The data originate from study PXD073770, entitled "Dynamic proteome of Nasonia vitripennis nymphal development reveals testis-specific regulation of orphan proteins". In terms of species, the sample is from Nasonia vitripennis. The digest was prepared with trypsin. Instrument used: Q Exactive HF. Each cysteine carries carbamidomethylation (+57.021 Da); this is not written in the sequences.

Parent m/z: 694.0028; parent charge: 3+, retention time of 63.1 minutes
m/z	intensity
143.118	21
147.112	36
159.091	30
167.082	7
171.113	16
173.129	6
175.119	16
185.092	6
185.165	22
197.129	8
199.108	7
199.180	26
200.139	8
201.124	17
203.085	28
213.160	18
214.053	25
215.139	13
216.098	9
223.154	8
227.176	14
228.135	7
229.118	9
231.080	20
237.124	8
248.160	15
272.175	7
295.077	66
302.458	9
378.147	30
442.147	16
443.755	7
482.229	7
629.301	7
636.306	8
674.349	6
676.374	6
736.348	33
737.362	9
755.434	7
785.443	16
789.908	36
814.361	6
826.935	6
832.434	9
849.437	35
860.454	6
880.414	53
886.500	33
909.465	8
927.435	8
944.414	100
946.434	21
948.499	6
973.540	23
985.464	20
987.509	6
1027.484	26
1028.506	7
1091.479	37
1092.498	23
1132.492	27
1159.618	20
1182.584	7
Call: LIDHIYDDM[+15.9949]VIDEM[+15.9949]VVK, probable
Modifications: oxidation on M9 and oxidation on M14
Calculated mass: 2078.9904 Da
Intensity explained: 20%
Bonds covered: 7 of 16
From protein: Dolichyl-diphosphooligosaccharide--protein glycosyltransferase subunit 1 (100116460, A0A7M7J4Z7)
Position in protein: 350-366
Taxon: Nasonia vitripennis
Observed mass: 2078.987 Da
Peak assignments: 147.112 = y1, 173.129 = y3^2, 199.180 = a2, 227.176 = b2, 736.348 = y6, 785.443 = y7-CH4SO, 849.437 = y7, 927.435 = y15^2, 948.499 = y8, 985.464 = b8, 1132.492 = b9